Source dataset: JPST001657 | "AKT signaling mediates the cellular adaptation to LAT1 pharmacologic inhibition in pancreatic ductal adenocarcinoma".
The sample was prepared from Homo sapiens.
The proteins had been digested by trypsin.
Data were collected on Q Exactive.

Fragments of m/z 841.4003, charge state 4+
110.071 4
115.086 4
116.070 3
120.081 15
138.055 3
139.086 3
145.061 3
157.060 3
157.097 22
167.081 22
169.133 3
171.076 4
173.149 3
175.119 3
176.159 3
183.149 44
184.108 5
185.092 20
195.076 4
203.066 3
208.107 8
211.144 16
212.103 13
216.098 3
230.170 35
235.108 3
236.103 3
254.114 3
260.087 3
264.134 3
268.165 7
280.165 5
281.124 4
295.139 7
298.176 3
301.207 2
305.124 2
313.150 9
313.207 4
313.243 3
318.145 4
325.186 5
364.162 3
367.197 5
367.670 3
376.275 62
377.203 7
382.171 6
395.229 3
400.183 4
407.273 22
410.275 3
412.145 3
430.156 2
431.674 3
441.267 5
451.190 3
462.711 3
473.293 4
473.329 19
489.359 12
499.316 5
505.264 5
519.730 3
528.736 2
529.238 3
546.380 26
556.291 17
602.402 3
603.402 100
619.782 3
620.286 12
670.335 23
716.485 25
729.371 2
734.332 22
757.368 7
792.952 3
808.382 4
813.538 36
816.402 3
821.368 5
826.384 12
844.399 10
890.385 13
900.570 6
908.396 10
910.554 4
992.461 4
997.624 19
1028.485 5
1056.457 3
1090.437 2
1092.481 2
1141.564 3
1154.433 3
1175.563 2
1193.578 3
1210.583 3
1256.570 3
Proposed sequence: (+229.16)-M(+15.99)QN(+0.98)NSS(+79.97)PSISPNTSFTSDGSPSPLGGIK(+229.16) [75%] / (+229.16)-M(+15.99)QNN(+0.98)SS(+79.97)PSISPNTSFTSDGSPSPLGGIK(+229.16) [15%]
Protein: 5'-3' exoribonuclease 2 (XRN2, Q9H0D6) | Protein positions: 466-493 | Protein's organism: Homo sapiens | Observed mass: 3361.572 Da
Ion assignments, assuming the first: 376.275 -> y1 +K(+229.16), 489.359 -> y2 +I, 546.380 -> y3 +G, 603.402 -> y4 +G, 716.485 -> y5 +L, 813.538 -> y6 +P, 407.273 -> y6++, 900.570 -> y7 +S, 997.624 -> y8 +P, 499.316 -> y8++, 377.203 -> b1 +(+229.16)-M(+15.99), 505.264 -> b2 +Q, 620.286 -> b3 +N(+0.98), 734.332 -> b4 +N, 821.368 -> b5 +S, 441.267 -> b2-CH4SO, 556.291 -> b3-CH4SO, 670.335 -> b4-CH4SO, 757.368 -> b5-CH4SO, 890.385 -> b6-H3PO4, 1154.433 -> b8-H2O, 145.061 -> GS internal, 157.097 -> PS-CO internal, 167.081 -> PS-H2O internal, 183.149 -> PL-CO internal, 184.108 -> PN-CO internal, 185.092 -> PS internal, 203.066 -> SD internal, 211.144 -> PL internal, 212.103 -> PN internal, 216.098 -> NT internal, 235.108 -> SF internal, 260.087 -> SDG internal, 268.165 -> PLG internal, 280.165 -> PSI-H2O internal, 295.139 -> PNT-H2O internal, 298.176 -> PSI internal, 313.150 -> PNT internal, 325.186 -> PLGG internal, 395.229 -> PSPL internal, 400.183 -> SPNT internal, 120.081 -> F immonium, 230.170 -> cleaved tag